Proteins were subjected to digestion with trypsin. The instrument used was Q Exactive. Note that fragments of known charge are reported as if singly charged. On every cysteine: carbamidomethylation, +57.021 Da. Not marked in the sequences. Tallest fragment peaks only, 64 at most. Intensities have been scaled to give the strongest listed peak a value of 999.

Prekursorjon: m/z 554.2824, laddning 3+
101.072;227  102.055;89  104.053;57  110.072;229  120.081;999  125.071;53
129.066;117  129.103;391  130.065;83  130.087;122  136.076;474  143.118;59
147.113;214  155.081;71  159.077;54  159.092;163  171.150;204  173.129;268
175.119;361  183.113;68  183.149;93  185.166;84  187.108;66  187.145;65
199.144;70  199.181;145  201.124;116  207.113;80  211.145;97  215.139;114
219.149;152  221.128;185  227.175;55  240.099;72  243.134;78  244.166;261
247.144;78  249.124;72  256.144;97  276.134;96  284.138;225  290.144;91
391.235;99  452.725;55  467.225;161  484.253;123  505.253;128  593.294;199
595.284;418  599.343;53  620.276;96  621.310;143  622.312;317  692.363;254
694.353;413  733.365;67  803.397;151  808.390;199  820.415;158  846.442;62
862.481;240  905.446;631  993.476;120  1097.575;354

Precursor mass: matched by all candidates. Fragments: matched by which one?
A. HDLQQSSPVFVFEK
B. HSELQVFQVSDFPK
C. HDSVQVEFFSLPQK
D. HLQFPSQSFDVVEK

Result: B, HSELQVFQVSDFPK. Matching the b and y ions to the spectrum gives 1 for A, 10 for B, 1 for C and 1 for D.

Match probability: 0.99
What each peak is:
mz,ion
147.113,y1+
244.166,y2+
391.235,y3+
593.294,y5+
692.363,y6+
820.415,y7+
484.253,y8++
467.225,b4+
595.284,b5+
694.353,b6+
129.103,y1-H2O+
130.087,y1-NH3+
803.397,y7-NH3+
101.072,immonium Q
102.055,immonium E
110.072,immonium H
120.081,immonium F